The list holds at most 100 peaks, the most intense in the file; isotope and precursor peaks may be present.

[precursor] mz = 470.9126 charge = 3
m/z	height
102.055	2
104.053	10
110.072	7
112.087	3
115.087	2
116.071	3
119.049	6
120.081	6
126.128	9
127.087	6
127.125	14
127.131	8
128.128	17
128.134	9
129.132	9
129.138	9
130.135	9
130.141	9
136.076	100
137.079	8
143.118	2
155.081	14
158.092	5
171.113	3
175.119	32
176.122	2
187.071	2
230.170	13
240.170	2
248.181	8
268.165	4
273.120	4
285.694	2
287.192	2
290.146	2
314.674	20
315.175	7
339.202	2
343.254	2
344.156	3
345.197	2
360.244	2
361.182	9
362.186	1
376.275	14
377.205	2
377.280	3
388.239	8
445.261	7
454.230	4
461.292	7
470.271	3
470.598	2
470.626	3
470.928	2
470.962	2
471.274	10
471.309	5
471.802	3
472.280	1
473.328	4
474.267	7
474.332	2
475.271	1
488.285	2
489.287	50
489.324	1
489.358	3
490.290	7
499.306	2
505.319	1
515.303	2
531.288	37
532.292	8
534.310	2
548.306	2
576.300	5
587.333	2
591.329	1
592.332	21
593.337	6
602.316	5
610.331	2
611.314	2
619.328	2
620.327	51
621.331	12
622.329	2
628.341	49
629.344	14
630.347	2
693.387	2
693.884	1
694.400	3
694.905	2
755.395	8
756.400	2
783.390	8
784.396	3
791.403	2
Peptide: [+229.1629]-GTTMYPGIADR (99%)
Mods: a TMT 6/10/11-plex tag on the N-terminus
Chemical formula: C58[13C]4H100N15[15N]O19S
Theoretical neutral mass: 1409.7176 Da
Precursor error: -1.1 ppm
Explained intensity: 83%
Termini: one end was not made by the enzyme
Stretches of unproven order: none
Ion assignments:
imm. M: 104.053
imm. R-NH3: 112.087
reporter ion: 126.128
int(PG-CO): 127.087
reporter ion: 127.125
reporter ion: 127.131
reporter ion: 128.128
reporter ion: 128.134
reporter ion: 129.132
reporter ion: 129.138
reporter ion: 130.135
reporter ion: 130.141
imm. Y: 136.076
imm. Y+i: 137.079
int(GI-CO): 143.118
int(PG): 155.081
y1-NH3: 158.092
int(GI): 171.113
y1: 175.119
y1+i: 176.122
int(AD): 187.071
intact tag: 230.170
int(PGI): 268.165
y2-NH3: 273.120
b1: 287.192
y2: 290.146
y6²⁺: 314.674
y6²⁺+i: 315.175
int(PGIA): 339.202
y3-NH3: 344.156
a2: 360.244
y3: 361.182
y3+i: 362.186
b2: 388.239
int(PGIAD): 454.230
a3: 461.292
y4: 474.267
y4+i: 475.271
b3: 489.287
b3+i: 490.290
y5: 531.288
y5+i: 532.292
a4: 592.332
a4+i: 593.337
b4-H2O: 602.316
y6-H2O: 610.331
y6-NH3: 611.314
b4: 620.327
b4+i: 621.331
b4+2i: 622.329
y6: 628.341
y6+i: 629.344
y6+2i: 630.347
a5: 755.395
a5+i: 756.400
b5: 783.390
b5+i: 784.396
y7: 791.403

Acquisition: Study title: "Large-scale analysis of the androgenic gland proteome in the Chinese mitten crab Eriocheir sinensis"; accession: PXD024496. The sample is from Eriocheir sinensis. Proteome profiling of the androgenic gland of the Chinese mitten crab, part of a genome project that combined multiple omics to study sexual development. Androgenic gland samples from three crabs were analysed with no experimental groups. Sample details: material: androgenic gland. Proteolysis: trypsin. The measurements used Q Exactive HF as the mass spectrometer and HCD for fragmentation.